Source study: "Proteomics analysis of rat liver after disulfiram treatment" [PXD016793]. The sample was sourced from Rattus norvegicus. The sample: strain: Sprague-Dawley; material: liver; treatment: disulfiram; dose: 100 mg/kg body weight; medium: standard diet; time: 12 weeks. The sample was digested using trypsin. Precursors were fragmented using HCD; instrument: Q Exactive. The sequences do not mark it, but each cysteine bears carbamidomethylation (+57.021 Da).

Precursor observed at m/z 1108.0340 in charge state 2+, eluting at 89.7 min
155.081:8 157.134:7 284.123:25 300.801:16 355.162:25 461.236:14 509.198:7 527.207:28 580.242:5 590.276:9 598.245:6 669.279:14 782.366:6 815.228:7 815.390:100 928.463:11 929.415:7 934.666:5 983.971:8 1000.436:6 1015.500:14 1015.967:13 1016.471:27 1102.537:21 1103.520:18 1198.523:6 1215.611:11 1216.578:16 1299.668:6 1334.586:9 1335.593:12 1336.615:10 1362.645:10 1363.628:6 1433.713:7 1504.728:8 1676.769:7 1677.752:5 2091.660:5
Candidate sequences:
1) AIPGEAGDAAM[Oxidation]LSSLPQEGQEK (prob. 0.99)
Monoisotopic mass: 2214.0474 Da | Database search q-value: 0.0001 | Species: Rattus norvegicus | Precursor neutral mass: 2214.053 Da | Order taken from the database: A1-I2, P3-A6, G7-D8, P16-Q17, G19-K22
Matched peaks: 461.236: y4; 590.276: y5 +E; 815.390: y7 +PQ; 928.463: y8 +L; 1015.500: y9 +S; 1102.537: y10 +S; 1215.611: y11 +L; 1362.645: y12 +M[Oxidation]; 1433.713: y13 +A; 1504.728: y14 +A; 1676.769: y16 +GD; 1015.967: y20++; 782.366: b9; 1000.436: b11 +AM[Oxidation]; 983.971: y20-CH4SO++; 157.134: a2; 155.081: internal-PG; 284.123: internal-PGE; 355.162: internal-PQE; 527.207: internal-PGEAGD; 669.279: internal-PQEGQE; 1016.471: y20++ isotope